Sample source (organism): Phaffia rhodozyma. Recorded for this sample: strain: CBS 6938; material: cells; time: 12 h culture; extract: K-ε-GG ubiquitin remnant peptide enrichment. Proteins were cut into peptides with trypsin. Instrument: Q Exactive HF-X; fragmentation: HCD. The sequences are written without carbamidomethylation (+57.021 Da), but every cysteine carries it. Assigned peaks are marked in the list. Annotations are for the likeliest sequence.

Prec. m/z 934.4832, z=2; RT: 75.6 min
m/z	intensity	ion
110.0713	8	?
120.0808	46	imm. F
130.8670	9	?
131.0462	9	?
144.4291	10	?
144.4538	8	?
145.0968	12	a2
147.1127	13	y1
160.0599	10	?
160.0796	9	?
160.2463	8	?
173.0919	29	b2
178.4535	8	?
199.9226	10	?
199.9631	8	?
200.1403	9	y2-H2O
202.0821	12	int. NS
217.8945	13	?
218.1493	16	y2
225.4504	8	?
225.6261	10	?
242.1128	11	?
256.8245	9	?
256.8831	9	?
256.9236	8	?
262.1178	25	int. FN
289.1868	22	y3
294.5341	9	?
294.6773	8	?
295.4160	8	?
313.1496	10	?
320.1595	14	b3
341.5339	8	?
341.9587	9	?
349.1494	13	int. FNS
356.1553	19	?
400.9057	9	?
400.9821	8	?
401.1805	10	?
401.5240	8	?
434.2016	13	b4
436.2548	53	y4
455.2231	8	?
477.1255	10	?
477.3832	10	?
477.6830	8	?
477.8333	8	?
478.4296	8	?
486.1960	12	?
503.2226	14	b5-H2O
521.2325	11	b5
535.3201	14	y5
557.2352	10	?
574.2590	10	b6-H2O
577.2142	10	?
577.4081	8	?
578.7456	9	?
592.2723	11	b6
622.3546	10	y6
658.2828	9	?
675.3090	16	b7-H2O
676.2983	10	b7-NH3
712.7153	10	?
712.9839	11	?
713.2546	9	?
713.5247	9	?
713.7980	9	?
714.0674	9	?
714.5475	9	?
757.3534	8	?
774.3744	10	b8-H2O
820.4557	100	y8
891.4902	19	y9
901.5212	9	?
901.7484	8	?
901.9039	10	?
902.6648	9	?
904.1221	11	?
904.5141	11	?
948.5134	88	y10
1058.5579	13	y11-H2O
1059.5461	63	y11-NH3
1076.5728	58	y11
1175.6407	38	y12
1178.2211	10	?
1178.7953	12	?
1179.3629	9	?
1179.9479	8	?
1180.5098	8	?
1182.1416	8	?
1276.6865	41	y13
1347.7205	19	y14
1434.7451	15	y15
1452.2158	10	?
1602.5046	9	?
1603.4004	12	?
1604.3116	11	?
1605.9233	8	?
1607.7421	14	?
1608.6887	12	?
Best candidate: TAFNSATVQGAPTSVFAAK
Chance of being right: 99%
Close rivals: -
Elemental formula: C83H130N22O27; Calculated monoisotopic mass: 1866.9476 Da; Precursor error: +2.3 ppm; Intensity explained: 57%; Cleavages seen: 16 of 18; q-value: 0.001; Measured neutral mass: 1866.952 Da; Termini: one end was not made by the enzyme